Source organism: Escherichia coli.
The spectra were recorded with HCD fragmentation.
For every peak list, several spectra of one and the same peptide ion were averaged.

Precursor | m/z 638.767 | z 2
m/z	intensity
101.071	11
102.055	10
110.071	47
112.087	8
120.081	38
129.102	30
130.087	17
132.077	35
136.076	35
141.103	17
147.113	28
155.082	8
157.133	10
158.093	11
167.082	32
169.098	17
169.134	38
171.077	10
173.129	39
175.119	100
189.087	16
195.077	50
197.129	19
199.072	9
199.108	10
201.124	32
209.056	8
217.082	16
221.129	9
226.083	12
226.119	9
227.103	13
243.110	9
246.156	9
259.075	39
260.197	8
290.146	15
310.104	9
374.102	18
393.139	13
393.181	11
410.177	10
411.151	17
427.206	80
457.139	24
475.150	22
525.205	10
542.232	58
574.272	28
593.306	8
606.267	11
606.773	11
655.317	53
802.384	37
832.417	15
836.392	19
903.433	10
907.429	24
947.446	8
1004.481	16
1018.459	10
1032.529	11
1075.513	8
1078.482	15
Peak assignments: 175.12: y1 +R, 290.15: y2 +D, 427.21: y3 +H, 542.23: y4 +D, 655.32: y5 +I, 802.38: y6 +F, 903.43: y7 +T, 1018.46: y8 +D, 259.08: b2 +Q[Gln->pyro-Glu]M[Oxidation], 374.10: b3 +D, 475.15: b4 +T, 158.09: y1-NH3, 410.18: y3-NH3, 525.21: y4-NH3, 393.18: y6-NH3 2+, 195.08: b2-CH4SO, 310.10: b3-CH4SO, 411.15: b4-CH4SO, 457.14: b4-H2O, 606.77: precursor-CH4SO 2+, 189.09: int DT-CO, 199.07: int DT-H2O, 217.08: int DT, 110.07: immonium H, 112.09: immonium R-NH3, 120.08: immonium F
Top hit: Q[Gln->pyro-Glu]M[Oxidation]DTFIDHDR
ID confidence: high, 99%
Other possibilities: none
Calculated monoisotopic mass: 1275.5190 Da
Order not fixed by the main ion series: Q1-M2